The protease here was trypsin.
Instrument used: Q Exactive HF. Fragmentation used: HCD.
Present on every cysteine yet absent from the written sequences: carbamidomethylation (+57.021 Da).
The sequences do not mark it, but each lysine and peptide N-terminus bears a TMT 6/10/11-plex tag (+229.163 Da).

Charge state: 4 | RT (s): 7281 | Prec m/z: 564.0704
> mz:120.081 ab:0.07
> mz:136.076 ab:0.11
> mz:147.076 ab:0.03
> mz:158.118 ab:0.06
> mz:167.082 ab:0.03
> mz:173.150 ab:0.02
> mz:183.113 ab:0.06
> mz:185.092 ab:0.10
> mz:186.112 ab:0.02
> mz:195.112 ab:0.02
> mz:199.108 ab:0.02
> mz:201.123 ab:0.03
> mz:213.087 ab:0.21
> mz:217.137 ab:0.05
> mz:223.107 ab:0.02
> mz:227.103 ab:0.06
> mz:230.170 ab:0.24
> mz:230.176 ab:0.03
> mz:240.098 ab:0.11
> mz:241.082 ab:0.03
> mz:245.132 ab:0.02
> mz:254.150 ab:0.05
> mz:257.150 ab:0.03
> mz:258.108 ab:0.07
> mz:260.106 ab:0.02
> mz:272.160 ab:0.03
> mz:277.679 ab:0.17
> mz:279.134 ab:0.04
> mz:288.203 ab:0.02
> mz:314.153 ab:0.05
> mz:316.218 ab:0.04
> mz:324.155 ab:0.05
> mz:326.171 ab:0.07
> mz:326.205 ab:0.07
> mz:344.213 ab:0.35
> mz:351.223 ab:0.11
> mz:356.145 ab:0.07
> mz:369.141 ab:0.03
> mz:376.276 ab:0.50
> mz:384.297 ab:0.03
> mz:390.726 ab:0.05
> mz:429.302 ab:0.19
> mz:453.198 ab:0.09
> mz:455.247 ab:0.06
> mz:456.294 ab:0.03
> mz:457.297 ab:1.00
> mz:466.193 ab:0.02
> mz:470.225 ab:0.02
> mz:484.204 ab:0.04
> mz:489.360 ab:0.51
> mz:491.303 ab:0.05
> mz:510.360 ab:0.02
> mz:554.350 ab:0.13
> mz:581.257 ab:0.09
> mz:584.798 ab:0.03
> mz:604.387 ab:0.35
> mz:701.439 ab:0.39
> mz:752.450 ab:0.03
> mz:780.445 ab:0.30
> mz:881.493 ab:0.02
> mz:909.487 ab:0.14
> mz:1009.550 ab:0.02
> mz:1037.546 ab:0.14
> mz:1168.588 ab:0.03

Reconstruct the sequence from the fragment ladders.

At charge 4+, a precursor m/z of 564.0704 gives a neutral mass of 2252.252 Da.

From the C-terminus, the y series, with water plus one proton (19.018) as its origin:
y1 376.276: +357.258 = K(+229.16)
y2 489.360: +113.084 = L/I
y3 604.387: +115.027 = D
y4 701.439: +97.052 = P
What remains between the final y ion and the whole peptide (MH+)? 1551.82 = unidentified residues

b ladder as read from the N-terminus, with a proton (1.007) as the base:
b1 344.213: +343.206 = N with the terminal +229.16
b2 457.297: +113.084 = L/I
b3 554.350: +97.053 = P
b5 780.445: +226.095 = a gap that could be E + P
b6 909.487: +129.042 = E
b7 1037.546: +128.059 = Q
b8 1168.588: +131.042 = M

From b 1168.588, y 701.439 and the neutral mass: 384.24 = unidentified residues

Reading, N- to C-terminus: NLP[226.095 Da]EQM[384.24 Da]PDLK (unresolved stretches are given as masses). L stands for leucine or isoleucine, which have the same mass.

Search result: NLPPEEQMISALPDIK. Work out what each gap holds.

The gap of 226.095 is PE, calculated 226.095.
The gap of 384.24 is ISAL, calculated 384.237.
The peptide's calculated mass is 2252.249 Da.

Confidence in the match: 0.99
Fragment ions:
  376.276 y1+
  489.360 y2+
  604.387 y3+
  701.439 y4+
  351.223 y4++
  344.213 b1+
  457.297 b2+
  554.350 b3+
  780.445 b5+
  909.487 b6+
  1037.546 b7+
  1168.588 b8+
  316.218 a1+
  429.302 a2+
  752.450 a5+
  881.493 a6+
  1009.550 a7+
  183.113 internal IS-H2O
  185.092 internal PD-CO
  195.112 internal PP
  199.108 internal PE-CO
  201.123 internal IS
  213.087 internal PD
  217.137 internal MI-CO
  227.103 internal PE
  240.098 internal EQ-H2O
  245.132 internal MI
  254.150 internal ISA-H2O
  258.108 internal EQ
  260.106 internal QM
  272.160 internal ISA
  324.155 internal PPE
  326.171 internal LPD
  356.145 internal PEE
  453.198 internal PPEE
  484.204 internal PEEQ
  581.257 internal PPEEQ
  230.170 whole tag